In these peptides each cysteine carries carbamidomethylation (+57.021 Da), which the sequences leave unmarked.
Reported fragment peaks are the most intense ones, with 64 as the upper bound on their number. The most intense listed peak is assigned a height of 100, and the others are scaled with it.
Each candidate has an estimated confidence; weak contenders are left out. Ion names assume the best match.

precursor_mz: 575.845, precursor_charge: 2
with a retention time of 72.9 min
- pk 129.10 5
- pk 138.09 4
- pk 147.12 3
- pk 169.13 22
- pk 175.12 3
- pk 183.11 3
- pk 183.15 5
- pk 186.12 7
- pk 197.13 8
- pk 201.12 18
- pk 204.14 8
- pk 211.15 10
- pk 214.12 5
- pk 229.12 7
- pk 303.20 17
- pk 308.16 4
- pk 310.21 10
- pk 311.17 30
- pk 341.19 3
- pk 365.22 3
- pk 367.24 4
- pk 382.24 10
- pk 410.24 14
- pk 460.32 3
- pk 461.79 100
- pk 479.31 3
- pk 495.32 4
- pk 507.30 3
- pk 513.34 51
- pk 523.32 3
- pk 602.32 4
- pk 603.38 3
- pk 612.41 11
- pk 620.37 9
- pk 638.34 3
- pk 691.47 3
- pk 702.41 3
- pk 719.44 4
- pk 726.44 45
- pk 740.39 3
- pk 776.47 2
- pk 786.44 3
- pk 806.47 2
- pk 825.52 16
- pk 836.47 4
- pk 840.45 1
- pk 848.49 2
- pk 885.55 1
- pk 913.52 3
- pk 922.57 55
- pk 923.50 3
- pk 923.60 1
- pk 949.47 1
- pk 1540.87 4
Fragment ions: 204.14 y2, 303.20 y3, 513.34 y5, 612.41 y6, 726.44 y7, 825.52 y8, 922.57 y9, 461.79 y9++, 229.12 b2, 638.34 b6, 848.49 b8, 186.12 y2-H2O, 308.16 b3-H2O, 201.12 a2, 169.13 int(VP-CO), 197.13 int(VP), 214.12 int(VN), 310.21 int(VPI), 311.17 int(PVN), 410.24 int(VPVN)
Proposed sequence: EVPVNVPIVGK - 0.99
PTMs: none
Formula: C53H91N13O15
Bonds covered: 7 of 10
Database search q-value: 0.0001

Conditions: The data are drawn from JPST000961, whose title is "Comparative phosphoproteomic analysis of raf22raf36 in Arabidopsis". This sample is of Arabidopsis thaliana origin. Proteolysis was carried out with trypsin. Instrument = TripleTOF 5600.